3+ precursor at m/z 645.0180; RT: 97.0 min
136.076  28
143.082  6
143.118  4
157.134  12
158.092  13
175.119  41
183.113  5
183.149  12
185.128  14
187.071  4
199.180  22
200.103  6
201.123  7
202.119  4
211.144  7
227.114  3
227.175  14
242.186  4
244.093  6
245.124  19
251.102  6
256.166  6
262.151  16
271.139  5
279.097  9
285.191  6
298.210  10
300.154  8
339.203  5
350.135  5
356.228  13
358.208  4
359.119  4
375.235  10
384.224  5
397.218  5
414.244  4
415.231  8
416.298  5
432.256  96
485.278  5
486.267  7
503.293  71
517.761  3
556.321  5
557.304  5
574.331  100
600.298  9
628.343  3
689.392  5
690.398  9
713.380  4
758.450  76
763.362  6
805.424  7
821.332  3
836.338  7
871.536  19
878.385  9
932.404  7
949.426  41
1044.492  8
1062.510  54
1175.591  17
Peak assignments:
m/z 175.119: y1
m/z 262.151: y2
m/z 375.235: y3
m/z 432.256: y4
m/z 503.293: y5
m/z 574.331: y6
m/z 758.450: y8
m/z 871.536: y9
m/z 242.186: b2
m/z 356.228: b3
m/z 600.298: b5
m/z 763.362: b6
m/z 878.385: b7
m/z 949.426: b8
m/z 1062.510: b9
m/z 1175.591: b10
m/z 158.092: y1-NH3
m/z 245.124: y2-NH3
m/z 358.208: y3-NH3
m/z 414.244: y4-H2O
m/z 415.231: y4-NH3
m/z 486.267: y5-NH3
m/z 556.321: y6-H2O
m/z 557.304: y6-NH3
m/z 628.343: y7-NH3
m/z 339.203: b3-NH3
m/z 932.404: b8-NH3
m/z 1044.492: b9-H2O
m/z 143.082: AA internal
m/z 157.134: AI-CO internal
m/z 183.113: LS-H2O internal
m/z 185.128: AI internal
m/z 187.071: DA internal
m/z 199.180: II-CO internal
m/z 200.103: AAG internal
m/z 201.123: LS internal
m/z 227.175: II internal
m/z 244.093: NE internal
m/z 251.102: DY-CO internal
m/z 256.166: LAA internal
m/z 271.139: AAAG internal
m/z 279.097: DY internal
m/z 298.210: AII internal
m/z 300.154: DAI internal
m/z 350.135: YDA internal
m/z 359.119: NED internal
m/z 136.076: imm(Y)
Call: LKNEDYDAIILAAAGLSR [99%]
PTMs: none
Elemental formula: C85H141N23O28
Calculated mass: 1932.0316 Da
Error: +0.3 ppm
Bond coverage: 14 of 17
Protein match: Porphobilinogen deaminase (hemC, A0A0B6AGN1)
Protein positions: 157-174
Taxon: Priestia megaterium
Neutral mass: 1932.032 Da

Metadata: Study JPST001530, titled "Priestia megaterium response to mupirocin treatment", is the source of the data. The biological source of the sample is Priestia megaterium NBRC 15308 = ATCC 14581. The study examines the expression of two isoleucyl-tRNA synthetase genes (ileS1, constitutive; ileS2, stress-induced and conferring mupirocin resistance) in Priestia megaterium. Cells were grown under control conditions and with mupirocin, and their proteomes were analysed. Conditions of this sample: strain: NBRC 15308 (ATCC 14581). The protease here was trypsin. Measurements were performed with Q Exactive as the instrument.